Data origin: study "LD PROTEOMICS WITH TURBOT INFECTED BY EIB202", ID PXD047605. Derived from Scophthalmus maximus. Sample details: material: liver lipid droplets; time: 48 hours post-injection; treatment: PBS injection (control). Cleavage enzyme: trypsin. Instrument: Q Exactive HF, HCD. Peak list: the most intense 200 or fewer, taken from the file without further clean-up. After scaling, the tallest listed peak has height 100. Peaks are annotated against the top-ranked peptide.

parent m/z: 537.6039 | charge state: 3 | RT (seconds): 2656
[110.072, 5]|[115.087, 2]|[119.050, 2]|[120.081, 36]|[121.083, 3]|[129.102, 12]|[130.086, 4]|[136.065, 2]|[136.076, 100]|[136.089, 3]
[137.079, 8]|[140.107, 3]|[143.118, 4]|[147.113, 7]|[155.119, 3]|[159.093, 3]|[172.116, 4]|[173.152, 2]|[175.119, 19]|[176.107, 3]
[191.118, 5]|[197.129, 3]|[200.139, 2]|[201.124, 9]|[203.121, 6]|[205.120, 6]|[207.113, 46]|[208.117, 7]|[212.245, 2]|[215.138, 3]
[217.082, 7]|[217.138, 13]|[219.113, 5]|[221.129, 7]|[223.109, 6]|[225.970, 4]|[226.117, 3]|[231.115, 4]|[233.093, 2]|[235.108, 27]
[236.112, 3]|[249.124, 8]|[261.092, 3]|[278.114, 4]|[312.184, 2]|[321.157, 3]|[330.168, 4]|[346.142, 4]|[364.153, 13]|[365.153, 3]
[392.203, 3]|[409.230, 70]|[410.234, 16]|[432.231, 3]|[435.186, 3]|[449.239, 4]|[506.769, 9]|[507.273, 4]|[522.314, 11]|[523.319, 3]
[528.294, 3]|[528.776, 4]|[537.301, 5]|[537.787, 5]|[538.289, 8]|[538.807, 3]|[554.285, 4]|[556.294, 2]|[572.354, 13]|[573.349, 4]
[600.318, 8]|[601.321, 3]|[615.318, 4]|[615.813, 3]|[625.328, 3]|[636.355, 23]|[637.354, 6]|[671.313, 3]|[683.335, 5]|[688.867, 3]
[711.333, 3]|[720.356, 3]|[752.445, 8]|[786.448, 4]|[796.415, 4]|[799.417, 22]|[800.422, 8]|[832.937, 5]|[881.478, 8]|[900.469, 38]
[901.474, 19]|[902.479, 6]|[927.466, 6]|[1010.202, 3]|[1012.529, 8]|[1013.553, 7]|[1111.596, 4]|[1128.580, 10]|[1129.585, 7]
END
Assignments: 175.119 = y1 | 409.230 = y3 | 205.120 = y3 2+ | 522.314 = y4 | 636.355 = y5 | 799.417 = y6 | 900.469 = y7 | 1013.553 = y8 | 1128.580 = y9 | 615.318 = y10 2+ | 235.108 = b2 | 711.333 = b6 | 392.203 = y3-NH3 | 207.113 = a2 | 683.335 = a6 | 191.118 = AF-CO internal | 197.129 = IT-H2O internal | 215.138 = IT internal | 217.082 = TD internal | 219.113 = AF internal | 221.129 = FT-CO internal | 231.115 = FT-H2O internal | 249.124 = FT internal | 278.114 = YN internal | 330.168 = TDI internal | 346.142 = FTD-H2O internal | 364.153 = FTD internal | 435.186 = AFTD internal | 110.072 = imm. H | 120.081 = imm. F | 136.076 = imm. Y | 121.083 = imm. F isotope | 137.079 = imm. Y isotope | 208.117 = a2 isotope | 236.112 = b2 isotope | 365.153 = FTD internal isotope | 410.234 = y3 isotope | 523.319 = y4 isotope | 637.354 = y5 isotope | 800.422 = y6 isotope | 901.474 = y7 isotope | 902.479 = y7 2nd isotope | 1129.585 = y9 isotope
Candidate: YAFTDITYNIPHR, confident, 99%
Modified residues: none; Chemical formula: C75H107N19O21; Error: +0.6 ppm; Matched intensity: 70%; Bond coverage: 10 of 12; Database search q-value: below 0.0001; Protein match: Mitochondrial ribosomal protein S22 (MRPS22, A0A2U9B5Q9); Position in protein: 139-151; Species: Scophthalmus maximus